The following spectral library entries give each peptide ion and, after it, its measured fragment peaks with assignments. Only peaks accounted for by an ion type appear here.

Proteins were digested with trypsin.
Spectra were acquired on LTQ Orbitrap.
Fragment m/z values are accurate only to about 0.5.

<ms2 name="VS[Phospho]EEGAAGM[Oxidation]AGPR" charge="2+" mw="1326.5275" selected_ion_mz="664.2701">
<mz>400.19 427.21 484.10 525.28 531.41 555.31 604.21 675.33 676.30 803.33 804.46 901.28 932.46</mz>
<I>238 192 213 121 152 225 1000 672 130 527 178 124 151</I>
<ann>"y4" "b4-98" "b5-98" "b4" "y11(2+)" "b6-98" "y6" "y7" "y7+i" "y9" "y9+i" "b10-98" "y10"</ann>
</ms2>
Probability correct: 0.99